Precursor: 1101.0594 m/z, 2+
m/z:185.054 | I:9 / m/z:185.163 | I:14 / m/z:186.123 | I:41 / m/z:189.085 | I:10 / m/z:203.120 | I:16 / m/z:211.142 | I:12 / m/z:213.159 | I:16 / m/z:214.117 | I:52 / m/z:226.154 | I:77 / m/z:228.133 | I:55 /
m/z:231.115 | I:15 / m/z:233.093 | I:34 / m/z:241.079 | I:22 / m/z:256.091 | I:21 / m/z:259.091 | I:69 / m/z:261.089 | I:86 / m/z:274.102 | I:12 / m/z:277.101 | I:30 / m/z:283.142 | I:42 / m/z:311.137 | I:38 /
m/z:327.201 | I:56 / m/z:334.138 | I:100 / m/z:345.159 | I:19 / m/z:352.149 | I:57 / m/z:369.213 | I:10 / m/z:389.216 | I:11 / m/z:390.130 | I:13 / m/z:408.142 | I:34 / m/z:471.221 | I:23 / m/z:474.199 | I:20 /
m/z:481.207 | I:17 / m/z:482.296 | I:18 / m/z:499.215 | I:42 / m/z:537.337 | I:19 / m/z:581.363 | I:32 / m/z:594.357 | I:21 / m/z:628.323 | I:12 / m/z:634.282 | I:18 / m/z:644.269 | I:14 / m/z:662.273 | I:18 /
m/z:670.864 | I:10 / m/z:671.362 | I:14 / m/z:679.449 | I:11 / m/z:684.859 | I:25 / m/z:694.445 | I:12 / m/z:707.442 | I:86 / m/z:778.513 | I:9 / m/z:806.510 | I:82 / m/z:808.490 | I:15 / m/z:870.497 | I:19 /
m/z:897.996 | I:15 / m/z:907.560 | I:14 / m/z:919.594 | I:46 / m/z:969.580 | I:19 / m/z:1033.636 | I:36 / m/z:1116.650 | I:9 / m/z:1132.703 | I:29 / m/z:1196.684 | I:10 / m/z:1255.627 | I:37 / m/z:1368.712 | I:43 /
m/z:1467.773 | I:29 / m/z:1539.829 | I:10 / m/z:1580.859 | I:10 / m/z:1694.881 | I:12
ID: STYFYPKPLTGLVINVMEE - 99%
Modifications: none; Formula: C103H157N21O30S; Mass error: -3.8 ppm; Matched intensity: 45%; Bonds covered: 10 of 18; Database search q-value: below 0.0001; Protein match: DUF1015 domain-containing protein (NITMOv2_3738, A0A0K2GH05); Location: 422-440; Taxon: Nitrospira moscoviensis; Precursor neutral mass: 2200.104 Da
What each peak is:
m/z:185.054 | I:9 | annotation:? / m/z:185.163 | I:14 | annotation:? / m/z:186.123 | I:41 | annotation:? / m/z:189.085 | I:10 | annotation:b(2) / m/z:203.120 | I:16 | annotation:? / m/z:211.142 | I:12 | annotation:? / m/z:213.159 | I:16 | annotation:? / m/z:214.117 | I:52 | annotation:? / m/z:226.154 | I:77 | annotation:? / m/z:228.133 | I:55 | annotation:? /
m/z:231.115 | I:15 | annotation:? / m/z:233.093 | I:34 | annotation:? / m/z:241.079 | I:22 | annotation:? / m/z:256.091 | I:21 | annotation:? / m/z:259.091 | I:69 | annotation:y(2)-18 / m/z:261.089 | I:86 | annotation:? / m/z:274.102 | I:12 | annotation:? / m/z:277.101 | I:30 | annotation:y(2) / m/z:283.142 | I:42 | annotation:? / m/z:311.137 | I:38 | annotation:? /
m/z:327.201 | I:56 | annotation:internal VIN / m/z:334.138 | I:100 | annotation:b(3)-18 / m/z:345.159 | I:19 | annotation:internal NVM / m/z:352.149 | I:57 | annotation:b(3) / m/z:369.213 | I:10 | annotation:internal PLTG / m/z:389.216 | I:11 | annotation:internal YPK / m/z:390.130 | I:13 | annotation:y(3)-18 / m/z:408.142 | I:34 | annotation:y(3) / m/z:471.221 | I:23 | annotation:a(4) / m/z:474.199 | I:20 | annotation:internal YFY /
m/z:481.207 | I:17 | annotation:b(4)-18 / m/z:482.296 | I:18 | annotation:internal PLTGL / m/z:499.215 | I:42 | annotation:b(4) / m/z:537.337 | I:19 | annotation:internal PKPLT / m/z:581.363 | I:32 | annotation:internal PLTGLV / m/z:594.357 | I:21 | annotation:internal PKPLTG / m/z:628.323 | I:12 | annotation:b(11)^2 / m/z:634.282 | I:18 | annotation:a(5) / m/z:644.269 | I:14 | annotation:b(5)-18 / m/z:662.273 | I:18 | annotation:b(5) /
m/z:670.864 | I:10 | annotation:? / m/z:671.362 | I:14 | annotation:? / m/z:679.449 | I:11 | annotation:? / m/z:684.859 | I:25 | annotation:b(12)^2 / m/z:694.445 | I:12 | annotation:? / m/z:707.442 | I:86 | annotation:? / m/z:778.513 | I:9 | annotation:? / m/z:806.510 | I:82 | annotation:? / m/z:808.490 | I:15 | annotation:? / m/z:870.497 | I:19 | annotation:? /
m/z:897.996 | I:15 | annotation:? / m/z:907.560 | I:14 | annotation:? / m/z:919.594 | I:46 | annotation:? / m/z:969.580 | I:19 | annotation:? / m/z:1033.636 | I:36 | annotation:? / m/z:1116.650 | I:9 | annotation:? / m/z:1132.703 | I:29 | annotation:? / m/z:1196.684 | I:10 | annotation:? / m/z:1255.627 | I:37 | annotation:b(11) / m/z:1368.712 | I:43 | annotation:b(12) /
m/z:1467.773 | I:29 | annotation:b(13) / m/z:1539.829 | I:10 | annotation:y(14) / m/z:1580.859 | I:10 | annotation:b(14) / m/z:1694.881 | I:12 | annotation:?

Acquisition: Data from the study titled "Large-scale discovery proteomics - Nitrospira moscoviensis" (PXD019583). The biological material was derived from Nitrospira moscoviensis. Conditions of this sample: run type: fraction series; strain: M-1; genome: NZ_CP011801.1; material: cells; medium: NOB mineral salts medium with nitrite; setting: membrane bioreactor, steady state; extract: soluble protein fraction, high pH reversed-phase fractionated; fraction: high pH fraction 6. Protease for the digest: trypsin. Measurements were performed with Q Exactive as the instrument.